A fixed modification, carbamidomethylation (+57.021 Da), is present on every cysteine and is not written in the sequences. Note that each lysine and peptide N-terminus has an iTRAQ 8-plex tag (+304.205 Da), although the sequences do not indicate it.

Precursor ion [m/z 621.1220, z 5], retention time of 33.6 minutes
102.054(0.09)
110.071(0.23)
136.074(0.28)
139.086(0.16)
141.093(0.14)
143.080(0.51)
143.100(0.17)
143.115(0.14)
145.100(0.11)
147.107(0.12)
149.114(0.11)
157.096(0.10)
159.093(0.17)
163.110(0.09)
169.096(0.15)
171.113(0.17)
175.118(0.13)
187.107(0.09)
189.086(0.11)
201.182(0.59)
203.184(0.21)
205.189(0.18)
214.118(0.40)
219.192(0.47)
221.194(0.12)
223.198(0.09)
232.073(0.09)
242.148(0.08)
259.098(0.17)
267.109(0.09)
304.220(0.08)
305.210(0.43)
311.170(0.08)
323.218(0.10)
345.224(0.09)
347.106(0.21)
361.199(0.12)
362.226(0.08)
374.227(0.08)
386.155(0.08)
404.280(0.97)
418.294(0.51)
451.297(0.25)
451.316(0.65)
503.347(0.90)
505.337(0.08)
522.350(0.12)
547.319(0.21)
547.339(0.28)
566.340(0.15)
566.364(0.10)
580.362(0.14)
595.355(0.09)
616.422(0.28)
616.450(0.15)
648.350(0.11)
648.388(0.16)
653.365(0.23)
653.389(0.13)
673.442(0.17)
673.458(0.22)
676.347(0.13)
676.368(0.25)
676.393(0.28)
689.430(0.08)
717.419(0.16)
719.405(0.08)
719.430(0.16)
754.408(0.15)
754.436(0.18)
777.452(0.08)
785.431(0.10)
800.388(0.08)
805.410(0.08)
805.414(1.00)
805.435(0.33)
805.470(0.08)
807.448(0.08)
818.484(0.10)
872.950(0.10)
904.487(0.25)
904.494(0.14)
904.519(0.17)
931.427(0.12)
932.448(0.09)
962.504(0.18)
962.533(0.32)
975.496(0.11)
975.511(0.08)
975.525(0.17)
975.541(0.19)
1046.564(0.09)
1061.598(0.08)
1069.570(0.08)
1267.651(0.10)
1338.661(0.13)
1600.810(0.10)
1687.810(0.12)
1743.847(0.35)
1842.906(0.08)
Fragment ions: 451.316 (y1 +K), 580.362 (y2 +E), 717.419 (y3 +H), 1267.651 (y7), 1338.661 (y8 +A), 800.388 (y11 2+ +GGF), 1743.847 (y13 +GS), 1842.906 (y14 +V), 418.294 (b1 +I), 547.339 (b2 +E), 676.393 (b3 +E), 805.414 (b4 +E), 904.494 (b5 +V), 975.525 (b6 +A), 1046.564 (b7 +A), 648.388 (a3), 214.118 (int AAA), 242.148 (int VAA), 102.054 (immonium E), 110.071 (immonium H), 305.210 (intact tag)
First choice: IEEEVAAAAAVGSGGFAFHEHHEK
Probability correct: 99%
Modifications: only the fixed ones
Formula: C124[13C]14H209N37[15N]2O42
Precursor error: -2.9 ppm
Explained intensity: 29%
Backbone bonds with an ion: 15 of 23
Observed mass: 3100.574 Da

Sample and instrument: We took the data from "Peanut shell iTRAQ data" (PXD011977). Sampled organism(s): Arachis hypogaea. The sample: run type: fraction series; material: shell; extract: high-pH reversed-phase peptide fraction; itraq channels: mixed treatment conditions. Enzyme: trypsin. Measurements were performed with TripleTOF 5600 as the instrument.